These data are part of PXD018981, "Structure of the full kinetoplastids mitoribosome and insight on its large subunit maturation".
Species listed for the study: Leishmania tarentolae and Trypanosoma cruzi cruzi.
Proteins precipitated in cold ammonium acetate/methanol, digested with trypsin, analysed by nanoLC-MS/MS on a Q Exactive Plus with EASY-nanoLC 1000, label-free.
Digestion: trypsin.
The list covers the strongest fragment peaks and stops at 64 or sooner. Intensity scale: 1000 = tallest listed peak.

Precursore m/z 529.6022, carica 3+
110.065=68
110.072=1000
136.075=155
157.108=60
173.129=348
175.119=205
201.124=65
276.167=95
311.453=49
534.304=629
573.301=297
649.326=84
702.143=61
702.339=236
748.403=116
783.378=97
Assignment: RTVTDEHVDPYVR (confidence 0.99)
PTMs: none | Mass error: -0.1 ppm | Matched intensity: 90% | Backbone bonds with an ion: 6 of 12 | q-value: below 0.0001 | Protein match: Uncharacterized protein (LtaPh_2719700, A0A640KKQ5) | Protein's organism: Leishmania tarentolae | Neutral mass: 1585.785 Da | Order taken from the database: R1-D5, P10-V12
Peak assignments: 110.072 imm H, 136.075 imm Y, 157.108 y1-H2O+, 173.129 TV-CO internal, 175.119 y1+, 201.124 TV internal, 534.304 y4+, 573.301 b5+, 649.326 y5+, 702.339 b6+, 748.403 y6+